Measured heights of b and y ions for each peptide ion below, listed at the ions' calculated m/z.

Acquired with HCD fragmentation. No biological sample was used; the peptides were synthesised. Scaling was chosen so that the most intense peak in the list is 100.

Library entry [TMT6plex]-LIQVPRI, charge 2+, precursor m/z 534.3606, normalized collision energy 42
-----
132.102 3.0 <y(1)>
288.203 3.0 <y(2)>
343.254 40.0 <b(1)>
385.256 22.0 <y(3)>
456.338 41.0 <b(2)>
468.813 3.0 <b(6)++>
484.324 6.0 <y(4)>
584.397 100.0 <b(3)>
612.383 24.0 <y(5)>
683.465 40.0 <b(4)>
725.467 29.0 <y(6)>
-----

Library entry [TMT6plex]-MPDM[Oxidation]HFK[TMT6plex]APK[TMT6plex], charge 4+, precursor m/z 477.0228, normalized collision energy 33
-----
237.168 3.1 <y(2)++>
361.211 13.8 <b(1)>
376.276 13.8 <y(1)>
395.922 20.0 <y(6)+++>
429.196 9.2 <b(5)++>
444.934 27.7 <y(7)+++>
451.315 73.8 <y(4)++>
454.575 12.3 <b(7)+++>
458.263 4.6 <b(2)>
473.328 61.5 <y(2)>
478.254 9.2 <b(8)+++>
502.730 3.1 <b(6)++>
515.627 3.1 <y(9)+++>
524.850 100.0 <y(5)++>
544.366 15.4 <y(3)>
573.290 84.6 <b(3)>
593.379 26.1 <y(6)++>
720.326 13.8 <b(4)>
-----

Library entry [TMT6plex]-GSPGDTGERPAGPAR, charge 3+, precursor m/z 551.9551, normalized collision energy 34
-----
175.119 20.0 <y(1)>
284.664 4.0 <y(6)++>
287.192 4.0 <b(1)>
362.714 4.0 <y(7)++>
374.224 7.0 <b(2)>
400.230 3.0 <y(4)>
471.267 3.0 <y(5)>
506.270 100.0 <y(10)++>
528.298 4.0 <b(4)>
543.773 14.0 <b(9)++>
568.320 23.0 <y(6)>
640.821 5.0 <y(13)++>
643.325 53.0 <b(5)>
656.328 15.0 <b(12)++>
740.373 20.0 <b(14)++>
744.373 3.0 <b(6)>
-----

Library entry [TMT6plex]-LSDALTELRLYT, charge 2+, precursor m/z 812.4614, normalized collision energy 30
-----
283.129 7.0 <y(2)>
343.254 41.0 <b(1)>
430.286 11.0 <b(2)>
545.313 100.0 <b(3)>
552.314 4.0 <y(4)>
614.859 52.0 <b(9)++>
616.350 13.0 <b(4)>
665.398 75.0 <y(5)>
671.401 22.0 <b(10)++>
729.434 22.0 <b(5)>
752.932 64.0 <b(11)++>
794.441 8.0 <y(6)>
830.482 15.0 <b(6)>
895.488 12.0 <y(7)>
959.525 70.0 <b(7)>
1008.572 9.0 <y(8)>
1072.609 7.0 <b(8)>
1079.609 91.0 <y(9)>
1194.636 11.0 <y(10)>
1281.668 45.0 <y(11)>
-----

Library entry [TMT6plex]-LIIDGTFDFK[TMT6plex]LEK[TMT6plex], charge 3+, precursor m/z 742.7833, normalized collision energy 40
-----
343.254 100.0 <b(1)>
376.276 80.0 <y(1)>
456.338 64.0 <b(2)>
488.334 5.0 <y(4)++>
505.318 27.0 <y(2)>
561.868 71.0 <y(5)++>
569.422 20.0 <b(3)>
618.402 32.0 <y(3)>
684.449 54.0 <b(4)>
741.471 8.0 <b(5)>
743.440 72.0 <y(8)++>
771.950 31.0 <y(9)++>
804.974 5.0 <b(10)++>
829.464 14.0 <y(10)++>
842.518 10.0 <b(6)>
886.006 16.0 <y(11)++>
942.548 8.0 <y(12)++>
975.660 7.0 <y(4)>
1104.614 27.0 <b(8)>
1122.729 7.0 <y(5)>
1237.756 9.0 <y(6)>
1251.682 6.0 <b(9)>
1657.920 5.0 <y(10)>
-----

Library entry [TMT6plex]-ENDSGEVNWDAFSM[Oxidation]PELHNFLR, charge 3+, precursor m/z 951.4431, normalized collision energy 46
-----
175.119 30.0 <y(1)>
288.203 6.0 <y(2)>
343.690 2.0 <y(5)++>
359.213 22.0 <b(1)>
435.271 8.0 <y(3)>
473.256 14.0 <b(2)>
549.314 16.0 <y(4)>
588.283 70.0 <b(3)>
675.315 27.0 <b(4)>
686.373 16.0 <y(5)>
732.336 44.0 <b(5)>
799.457 15.0 <y(6)>
861.379 100.0 <b(6)>
928.500 4.0 <y(7)>
960.447 18.0 <b(7)>
1025.553 20.0 <y(8)>
1074.490 21.0 <b(8)>
1375.596 2.0 <b(10)>
-----